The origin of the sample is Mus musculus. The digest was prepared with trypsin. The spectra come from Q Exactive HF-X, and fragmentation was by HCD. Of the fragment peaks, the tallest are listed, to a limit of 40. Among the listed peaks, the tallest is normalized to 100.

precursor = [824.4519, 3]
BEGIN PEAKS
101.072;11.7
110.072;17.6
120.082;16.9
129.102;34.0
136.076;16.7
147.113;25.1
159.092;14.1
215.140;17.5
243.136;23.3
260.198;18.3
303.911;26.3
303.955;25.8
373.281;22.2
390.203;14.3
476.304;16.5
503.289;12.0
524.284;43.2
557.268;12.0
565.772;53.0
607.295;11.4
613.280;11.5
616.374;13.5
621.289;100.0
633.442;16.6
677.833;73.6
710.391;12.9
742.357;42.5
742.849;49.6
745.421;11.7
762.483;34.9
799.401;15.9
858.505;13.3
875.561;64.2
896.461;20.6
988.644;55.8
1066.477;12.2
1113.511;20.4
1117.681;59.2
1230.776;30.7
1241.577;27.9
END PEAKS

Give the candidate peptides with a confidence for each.
KPLHYAADC(+57.02)GQLEILEFLLLK
Conf.: 99%

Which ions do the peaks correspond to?
101.072 -> immonium Q, 110.072 -> immonium H, 120.082 -> immonium F, 129.102 -> y(1)-H2O, 136.076 -> immonium Y, 147.113 -> y(1), 215.140 -> internal LE-CO, 243.136 -> internal LE, 260.198 -> y(2), 373.281 -> y(3), 390.203 -> internal LEF, 476.304 -> b(4), 503.289 -> internal ILEF, 557.268 -> b(10)++, 621.289 -> b(11)++, 633.442 -> y(5), 677.833 -> b(12)++, 710.391 -> b(6), 742.357 -> b(13)++, 762.483 -> y(6), 875.561 -> y(7), 896.461 -> b(8), 988.644 -> y(8), 1113.511 -> b(10), 1117.681 -> y(9), 1230.776 -> y(10), 1241.577 -> b(11)

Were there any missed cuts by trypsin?
No, none.

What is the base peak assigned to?
For m/z 621.289, the assignment is b(11)++: the first 11 residues (KPLHYAADCGQ), charge 2+.

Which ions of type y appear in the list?
y1, y2, y3, y5, y6, y7, y8, y9 and y10.

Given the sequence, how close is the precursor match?
Theoretical m/z = 824.4504, thus error = +1.8 ppm.